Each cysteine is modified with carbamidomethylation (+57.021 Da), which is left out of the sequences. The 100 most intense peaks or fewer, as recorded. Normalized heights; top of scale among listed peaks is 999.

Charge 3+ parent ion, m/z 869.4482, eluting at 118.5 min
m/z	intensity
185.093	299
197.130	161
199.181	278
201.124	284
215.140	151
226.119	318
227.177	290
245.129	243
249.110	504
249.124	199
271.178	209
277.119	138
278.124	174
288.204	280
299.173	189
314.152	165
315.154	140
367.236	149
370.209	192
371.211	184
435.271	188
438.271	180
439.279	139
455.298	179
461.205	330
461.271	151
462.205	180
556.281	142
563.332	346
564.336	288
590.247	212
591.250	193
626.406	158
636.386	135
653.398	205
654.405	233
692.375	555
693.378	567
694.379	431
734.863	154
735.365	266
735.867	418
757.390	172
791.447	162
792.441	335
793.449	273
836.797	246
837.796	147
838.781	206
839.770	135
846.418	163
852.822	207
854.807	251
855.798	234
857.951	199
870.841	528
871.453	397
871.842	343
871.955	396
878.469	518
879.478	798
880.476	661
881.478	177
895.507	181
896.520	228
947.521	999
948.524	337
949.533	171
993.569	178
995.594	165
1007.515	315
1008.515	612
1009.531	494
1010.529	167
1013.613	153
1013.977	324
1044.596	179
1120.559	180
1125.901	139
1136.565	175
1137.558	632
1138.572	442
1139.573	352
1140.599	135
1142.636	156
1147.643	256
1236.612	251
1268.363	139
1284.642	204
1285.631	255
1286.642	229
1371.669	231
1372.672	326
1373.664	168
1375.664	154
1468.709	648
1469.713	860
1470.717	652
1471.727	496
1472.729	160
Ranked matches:
* AGLGAIGLINGAMPSFEESVEQFIR (0.90)
PTMs: none
Molecular formula: C116H184N30O36S
Error: +0.7 ppm
Bond coverage: 11 of 24
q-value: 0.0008
Order not shown by the fragments: A1-G4, I6-L8, I9-F16, I24-R25
Peaks accounted for: 288.204 (y2), 435.271 (y3), 563.332 (y4), 692.375 (y5), 791.447 (y6), 878.469 (y7), 1007.515 (y8), 1136.565 (y9), 299.173 (b4), 370.209 (b5), 653.398 (b8), 271.178 (y2-NH3)

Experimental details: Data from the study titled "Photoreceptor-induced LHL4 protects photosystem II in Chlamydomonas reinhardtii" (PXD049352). The sample comes from Chlamydomonas reinhardtii. Proteins were proteolysed with trypsin. The mass spectrometer used for acquisition was Orbitrap Exploris 480.